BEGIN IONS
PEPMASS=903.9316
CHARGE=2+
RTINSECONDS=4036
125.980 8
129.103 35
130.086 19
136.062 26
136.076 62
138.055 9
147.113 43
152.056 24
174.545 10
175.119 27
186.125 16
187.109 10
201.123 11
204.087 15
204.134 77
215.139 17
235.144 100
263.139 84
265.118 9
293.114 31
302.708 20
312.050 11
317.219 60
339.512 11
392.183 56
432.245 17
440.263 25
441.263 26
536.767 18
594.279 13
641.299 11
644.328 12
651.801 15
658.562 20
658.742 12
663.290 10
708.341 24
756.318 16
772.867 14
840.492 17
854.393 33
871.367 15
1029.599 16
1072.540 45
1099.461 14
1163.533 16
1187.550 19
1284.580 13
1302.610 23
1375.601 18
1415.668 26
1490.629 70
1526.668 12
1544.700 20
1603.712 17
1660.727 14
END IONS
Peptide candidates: {"VYEIDDGTRNPDDLGK": "confident, 99%"}
Protein: SCAVenger receptor (CD36 family) related (scav-2, G5EBM7); Location: 248-263; Measured neutral mass: 1805.849 Da
Fragment assignments: a2 at 235.144 | b2 at 263.139 | y2 at 204.134 | b13 at 1490.629 | imm. Y at 136.076 | y3 at 317.219 | b3 at 392.183 | y10 at 1072.540 | y1 at 147.113 | y1-18 at 129.103 | y15^2 at 854.393 | YE internal at 293.114 | y13 at 1415.668 | y13^2 at 708.341 | y12 at 1302.610 | y14 at 1544.700 | y1-17 at 130.086 | y11 at 1187.550 | b12 at 1375.601 | y10^2 at 536.767 | b14 at 1603.712 | y4 at 432.245 | y2-18 at 186.125 | b10 at 1163.533 | y12^2 at 651.801 | y14^2 at 772.867 | b15 at 1660.727 | y11^2 at 594.279 | y12-18 at 1284.580 | y6 at 644.328 | y2-17 at 187.109 | YE-28 internal at 265.118

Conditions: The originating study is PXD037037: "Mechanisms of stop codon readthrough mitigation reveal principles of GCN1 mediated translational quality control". Organisms in this study: Caenorhabditis elegans and Homo sapiens. Peptides were generated by digestion with trypsin. The measurements used Q Exactive HF as the mass spectrometer and HCD for fragmentation.